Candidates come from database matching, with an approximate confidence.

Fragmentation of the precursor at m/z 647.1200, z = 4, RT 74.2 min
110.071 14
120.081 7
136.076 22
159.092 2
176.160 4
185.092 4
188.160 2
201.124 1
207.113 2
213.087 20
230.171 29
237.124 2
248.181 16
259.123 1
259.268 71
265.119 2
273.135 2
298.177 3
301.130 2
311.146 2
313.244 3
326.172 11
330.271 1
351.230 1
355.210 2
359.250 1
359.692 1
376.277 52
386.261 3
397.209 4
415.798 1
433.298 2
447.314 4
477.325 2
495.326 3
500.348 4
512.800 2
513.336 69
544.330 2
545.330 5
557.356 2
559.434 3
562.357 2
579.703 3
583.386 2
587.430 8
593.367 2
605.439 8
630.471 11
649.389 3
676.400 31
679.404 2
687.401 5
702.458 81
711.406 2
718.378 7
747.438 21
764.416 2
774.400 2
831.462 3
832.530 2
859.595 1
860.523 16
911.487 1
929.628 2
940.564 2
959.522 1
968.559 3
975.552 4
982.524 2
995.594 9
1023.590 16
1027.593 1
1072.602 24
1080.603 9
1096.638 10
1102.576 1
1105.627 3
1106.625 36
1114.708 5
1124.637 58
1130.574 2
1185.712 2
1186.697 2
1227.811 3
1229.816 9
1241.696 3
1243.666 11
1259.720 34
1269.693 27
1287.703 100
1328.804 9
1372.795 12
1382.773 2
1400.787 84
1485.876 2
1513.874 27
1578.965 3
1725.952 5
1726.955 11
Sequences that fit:
1. [+229.1629]-K[+229.1629]DGTYTYLLPDIAYHK[+229.1629] (very strong)
Modified residues: a TMT 6/10/11-plex tag on the N-terminus, a TMT 6/10/11-plex tag on K1 and a TMT 6/10/11-plex tag on K16
Elemental formula: C113[13C]12H192N23[15N]3O32
Matched intensity: 73%
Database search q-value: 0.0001
Source protein: Arginine--tRNA ligase (argS, P46906)
Organism: Bacillus subtilis
Measured neutral mass: 2584.451 Da
Fragment assignments:
110.071	imm H
136.076	imm Y
185.092	PD-CO internal
213.087	PD internal
230.171	intact tag
237.124	TY-CO internal
265.119	TY internal
273.135	YH-CO internal
301.130	YH internal
326.172	LPD internal
359.250	y1-NH3
376.277	y1
397.209	PDIA internal
495.326	y2-H2O
513.336	y2
559.434	a1
587.430	b1
676.400	y3
702.458	b2
747.438	y4
832.530	a4
860.523	b4
975.552	y6
995.594	a5
1023.590	b5
1072.602	y7
1096.638	a6
1106.625	b6-H2O
1124.637	b6
1269.693	b7-H2O
1287.703	b7
1372.795	a8
1382.773	b8-H2O
1400.787	b8
1485.876	a9
1513.874	b9
1725.952	b11
1726.955	b11 M+1

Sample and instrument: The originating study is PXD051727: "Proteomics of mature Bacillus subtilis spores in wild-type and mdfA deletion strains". Organism(s): Bacillus subtilis PY79. The sample: strain: PY79; material: mature spores; extract: high pH reversed-phase peptide fraction; fraction: 6. enzyme=trypsin. Acquisition was done on Orbitrap Fusion.